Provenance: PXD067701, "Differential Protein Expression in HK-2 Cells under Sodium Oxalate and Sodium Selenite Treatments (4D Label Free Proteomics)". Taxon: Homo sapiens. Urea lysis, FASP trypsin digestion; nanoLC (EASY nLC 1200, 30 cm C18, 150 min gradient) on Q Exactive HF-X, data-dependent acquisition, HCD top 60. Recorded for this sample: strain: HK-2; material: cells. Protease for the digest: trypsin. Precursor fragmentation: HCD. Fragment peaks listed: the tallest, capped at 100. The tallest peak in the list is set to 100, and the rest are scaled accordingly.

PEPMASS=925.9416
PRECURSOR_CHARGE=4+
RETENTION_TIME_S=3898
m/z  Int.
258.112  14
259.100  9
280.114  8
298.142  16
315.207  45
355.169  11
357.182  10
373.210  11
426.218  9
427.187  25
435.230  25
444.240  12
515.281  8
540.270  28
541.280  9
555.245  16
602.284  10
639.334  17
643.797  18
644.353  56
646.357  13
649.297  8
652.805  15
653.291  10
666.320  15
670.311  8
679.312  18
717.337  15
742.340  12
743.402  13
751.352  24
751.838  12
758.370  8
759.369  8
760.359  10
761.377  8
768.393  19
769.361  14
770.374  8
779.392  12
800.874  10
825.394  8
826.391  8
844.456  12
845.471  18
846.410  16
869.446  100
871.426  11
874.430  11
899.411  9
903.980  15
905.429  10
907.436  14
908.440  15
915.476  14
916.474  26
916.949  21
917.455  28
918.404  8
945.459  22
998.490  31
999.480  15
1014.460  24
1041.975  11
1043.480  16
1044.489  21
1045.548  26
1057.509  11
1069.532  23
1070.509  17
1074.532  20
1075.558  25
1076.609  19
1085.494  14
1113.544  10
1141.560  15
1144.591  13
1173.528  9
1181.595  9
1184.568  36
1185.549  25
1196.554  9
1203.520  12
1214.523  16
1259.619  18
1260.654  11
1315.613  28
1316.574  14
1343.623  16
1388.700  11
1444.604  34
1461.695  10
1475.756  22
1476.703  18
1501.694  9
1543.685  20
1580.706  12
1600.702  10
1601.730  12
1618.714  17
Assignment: TEEQKTEVEETAGSVPAEELVEMDAEPQEAEPAK (prob. 90%)
Modified residues: none | Calculated monoisotopic mass: 3699.6833 Da | Error: +14.6 ppm | Source protein: A-kinase anchor protein 12 (AKAP12, Q02952) | Position in protein: 428-461 | Measured neutral mass: 3699.737 Da | Order not shown by the fragments: T1-T6, E7-V8, A12-V15, P16-L20, E22-D24, P27-E29, P32-K34
Peak assignments:
m/z 315.207: y3
m/z 444.240: y4
m/z 515.281: y5
m/z 869.446: y8
m/z 435.230: y8++
m/z 998.490: y9
m/z 1069.532: y10
m/z 1444.604: y13
m/z 1543.685: y14
m/z 1041.975: y19++
m/z 717.337: b6
m/z 945.459: b8
m/z 1203.520: b10
m/z 602.284: b10++
m/z 652.805: b11++
m/z 1618.714: b15
m/z 1316.574: b24++
m/z 426.218: y8-H2O++
m/z 649.297: y12-H2O++
m/z 1185.549: b10-H2O
m/z 643.797: b11-H2O++
m/z 679.312: b12-H2O++
m/z 1501.694: b14-H2O
m/z 751.838: b14-NH3++
m/z 1600.702: b15-H2O
m/z 1601.730: b15-NH3
m/z 800.874: b15-H2O++
m/z 1014.460: b19-NH3++
m/z 1070.509: b20-H2O++
m/z 1184.568: b22-H2O++
m/z 1343.623: b25-NH3++
m/z 917.455: a8
m/z 639.334: internal PAEELV